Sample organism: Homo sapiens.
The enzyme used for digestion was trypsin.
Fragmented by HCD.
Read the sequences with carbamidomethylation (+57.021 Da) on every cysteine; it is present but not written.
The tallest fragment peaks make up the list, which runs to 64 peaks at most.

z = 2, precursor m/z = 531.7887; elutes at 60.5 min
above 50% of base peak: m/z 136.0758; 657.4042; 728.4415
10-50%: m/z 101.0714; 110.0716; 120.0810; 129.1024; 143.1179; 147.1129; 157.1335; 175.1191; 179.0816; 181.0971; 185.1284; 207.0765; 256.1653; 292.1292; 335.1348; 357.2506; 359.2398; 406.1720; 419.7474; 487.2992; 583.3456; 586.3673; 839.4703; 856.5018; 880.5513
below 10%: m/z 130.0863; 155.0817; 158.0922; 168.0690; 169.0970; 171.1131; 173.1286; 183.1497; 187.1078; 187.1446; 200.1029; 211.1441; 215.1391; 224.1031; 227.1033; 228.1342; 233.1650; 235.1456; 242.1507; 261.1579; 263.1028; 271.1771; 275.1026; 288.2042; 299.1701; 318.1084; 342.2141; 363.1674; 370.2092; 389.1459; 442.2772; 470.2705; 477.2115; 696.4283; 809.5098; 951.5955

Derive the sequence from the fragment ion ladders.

With m/z 531.7887 and charge 2+, the precursor has a neutral mass of 1061.563 Da.

The y ions, taken from the C-terminus, build up from water plus a proton (19.018):
y1 175.1191: +156.1013 = R
y2 288.2042: +113.0851 = L/I
y3 359.2398: +71.0356 = A
y4 487.2992: +128.0594 = Q
y5 586.3673: +99.0681 = V
y6 657.4042: +71.0369 = A
y7 728.4415: +71.0373 = A
y8 856.5018: +128.0603 = Q
From the last y ion to the whole peptide (MH+): 206.07 = Y with the terminal +43.01

b ions in order from the N-terminus, measured from a proton (1.007):
b1 207.0765: +206.0692 = Y with the terminal +43.01
b2 335.1348: +128.0583 = Q
b3 406.1720: +71.0372 = A
b4 477.2115: +71.0395 = A

Sequence matched: (+43.01)-YQAAVQALR (theoretical mass 1061.562 Da). The masses do not tell L from I, so that choice is not read from the ladders.

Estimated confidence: 99%
Fragment ions:
| m/z | ion |
|---|---|
| 175.1191 | y1 |
| 288.2042 | y2 |
| 359.2398 | y3 |
| 487.2992 | y4 |
| 586.3673 | y5 |
| 657.4042 | y6 |
| 728.4415 | y7 |
| 856.5018 | y8 |
| 207.0765 | b1 |
| 335.1348 | b2 |
| 406.1720 | b3 |
| 477.2115 | b4 |
| 158.0922 | y1-NH3 |
| 271.1771 | y2-NH3 |
| 342.2141 | y3-NH3 |
| 470.2705 | y4-NH3 |
| 839.4703 | y8-NH3 |
| 318.1084 | b2-NH3 |
| 389.1459 | b3-NH3 |
| 179.0816 | a1 |
| 143.1179 | internal AV-CO |
| 157.1335 | internal AL-CO |
| 171.1131 | internal AV |
| 185.1284 | internal AL |
| 200.1029 | internal QA |
| 228.1342 | internal VQ |
| 242.1507 | internal AAV |
| 299.1701 | internal AVQ |
| 370.2092 | internal QAAV |
| 101.0714 | imm. Q |
| 136.0758 | imm. Y |